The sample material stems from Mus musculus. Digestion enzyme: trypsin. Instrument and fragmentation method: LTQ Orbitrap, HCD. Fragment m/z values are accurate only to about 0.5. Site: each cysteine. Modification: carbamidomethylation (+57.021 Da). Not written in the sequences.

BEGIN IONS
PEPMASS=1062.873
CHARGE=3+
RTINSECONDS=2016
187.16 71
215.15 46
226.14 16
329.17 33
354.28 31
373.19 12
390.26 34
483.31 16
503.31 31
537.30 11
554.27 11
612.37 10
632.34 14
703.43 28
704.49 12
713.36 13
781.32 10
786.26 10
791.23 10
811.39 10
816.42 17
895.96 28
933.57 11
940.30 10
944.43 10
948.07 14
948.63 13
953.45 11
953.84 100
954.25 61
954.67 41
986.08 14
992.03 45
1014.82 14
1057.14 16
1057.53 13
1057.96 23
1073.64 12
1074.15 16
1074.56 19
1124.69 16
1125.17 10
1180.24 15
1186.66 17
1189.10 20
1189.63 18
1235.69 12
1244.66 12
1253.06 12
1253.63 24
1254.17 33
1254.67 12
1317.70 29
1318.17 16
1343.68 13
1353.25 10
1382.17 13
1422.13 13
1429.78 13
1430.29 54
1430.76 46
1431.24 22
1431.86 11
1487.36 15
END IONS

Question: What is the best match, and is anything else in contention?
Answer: DVNPGAKEETPGQRPVVTETHQLAELNEK (99%)

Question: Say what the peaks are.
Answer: 390.26 y_3, 503.31 y_4, 632.34 y_5, 703.43 y_6, 816.42 y_7, 944.43 y_8, 1073.64 y_19 2+, 1189.10 y_21 2+, 1253.63 y_22 2+, 1429.78 y_26 2+, 953.84 y_26 3+, 215.15 b_2, 329.17 b_3, 483.31 b_5, 554.27 b_6, 811.39 b_8, 791.23 b_22 3+, 373.19 y_3-NH3, 1343.68 y_24-H2O 2+, 537.30 b_6-NH3, 187.16 a_2, 1057.14 precursor-H2O 3+, 704.49 y_6 isotope

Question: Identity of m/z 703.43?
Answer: m/z 703.43 is y_6: the last 6 residues (AELNEK), charge 1+.